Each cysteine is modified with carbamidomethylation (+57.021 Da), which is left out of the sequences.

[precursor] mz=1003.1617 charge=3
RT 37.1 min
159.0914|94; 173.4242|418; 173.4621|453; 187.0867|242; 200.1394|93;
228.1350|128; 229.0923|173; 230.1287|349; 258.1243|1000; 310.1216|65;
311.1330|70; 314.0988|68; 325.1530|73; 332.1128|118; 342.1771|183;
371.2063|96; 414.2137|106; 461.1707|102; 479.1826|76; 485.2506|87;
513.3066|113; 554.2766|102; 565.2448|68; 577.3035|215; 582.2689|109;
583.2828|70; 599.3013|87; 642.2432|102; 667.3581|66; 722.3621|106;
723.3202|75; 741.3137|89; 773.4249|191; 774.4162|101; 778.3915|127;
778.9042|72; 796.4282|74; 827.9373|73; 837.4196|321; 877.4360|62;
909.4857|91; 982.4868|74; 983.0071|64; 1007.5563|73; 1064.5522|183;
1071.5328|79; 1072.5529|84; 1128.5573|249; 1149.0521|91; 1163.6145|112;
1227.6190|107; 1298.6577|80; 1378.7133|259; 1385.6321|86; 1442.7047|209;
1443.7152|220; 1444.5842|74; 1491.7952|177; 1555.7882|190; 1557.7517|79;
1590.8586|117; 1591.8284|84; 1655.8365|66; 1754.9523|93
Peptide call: AWINNIDDTFYVLGSAVGPHPYPSM[Oxidation]VK
Probability: 0.99
Other contenders: none in contention
Modifications: oxidation on M25; Matched intensity: 58%; Bonds covered: 14 of 26; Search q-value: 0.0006; Species: Fusobacterium nucleatum; Order not fixed by the main ion series: A1-W2, I6-T9, F10-Y11, G14-S15, P19-H20, P21-Y22, P23-K27
Interpreted peaks:
Imm-W	159.0914
int. AVG	228.1350
a(2)+	230.1287
b(2)+	258.1243
int. INN	342.1771
b(3)+	371.2063
int. WIN	414.2137
b(4)+	485.2506
y(5)-CH4SO+	513.3066
y(5)+	577.3035
b(5)-NH3+	582.2689
b(5)+	599.3013
y(6)-H2O+	722.3621
y(7)-CH4SO+	773.4249
y(15)++	778.3915
y(16)++	827.9373
y(7)+	837.4196
y(18)++	983.0071
y(10)-CH4SO+	1064.5522
y(9)+	1071.5328
y(10)+	1128.5573
y(11)+	1227.6190
y(12)+	1298.6577
y(14)-CH4SO+	1378.7133
y(14)+	1442.7047
y(14)+ isotope	1443.7152
y(15)-CH4SO+	1491.7952
y(15)+	1555.7882
y(16)-CH4SO+	1590.8586

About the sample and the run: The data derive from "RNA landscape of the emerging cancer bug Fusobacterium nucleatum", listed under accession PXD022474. This one is from Fusobacterium nucleatum subsp. nucleatum ATCC 23726. Recorded for this sample: strain: ATCC 23726. Cleavage enzyme: trypsin. Acquisition details: instrument Orbitrap Fusion, fragmentation HCD.